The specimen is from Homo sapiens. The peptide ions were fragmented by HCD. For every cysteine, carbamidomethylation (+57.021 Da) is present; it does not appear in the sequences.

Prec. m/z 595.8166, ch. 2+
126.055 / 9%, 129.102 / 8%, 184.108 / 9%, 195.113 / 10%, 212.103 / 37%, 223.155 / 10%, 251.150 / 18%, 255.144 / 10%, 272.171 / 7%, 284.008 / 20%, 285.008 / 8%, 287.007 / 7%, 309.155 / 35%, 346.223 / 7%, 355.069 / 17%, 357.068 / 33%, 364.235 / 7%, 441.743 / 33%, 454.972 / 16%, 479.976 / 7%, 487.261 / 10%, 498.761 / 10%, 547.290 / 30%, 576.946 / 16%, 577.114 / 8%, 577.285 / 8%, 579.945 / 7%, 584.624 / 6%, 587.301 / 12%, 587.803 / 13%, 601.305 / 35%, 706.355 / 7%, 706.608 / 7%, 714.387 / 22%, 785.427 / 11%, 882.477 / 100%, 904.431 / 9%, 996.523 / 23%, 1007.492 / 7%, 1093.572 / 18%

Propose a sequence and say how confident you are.
1. PPNPAINGSAPR	99%

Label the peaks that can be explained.
184.11 → int(PN-CO)
195.11 → b2
212.10 → int(PN)
255.14 → y2-NH3
272.17 → y2
309.16 → b3
441.74 → y9^2
487.26 → y5
498.76 → y10^2
547.29 → y11^2
587.30 → parent-NH3^2
587.80 → parent-NH3^2+i
601.31 → y6
714.39 → y7
785.43 → y8
882.48 → y9
996.52 → y10
1093.57 → y11

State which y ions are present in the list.
y2, y5, y6, y7, y8, y9, y10 and y11.

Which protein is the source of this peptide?
SHC-transforming protein 1 (SHC1, P29353), residues 445 to 456.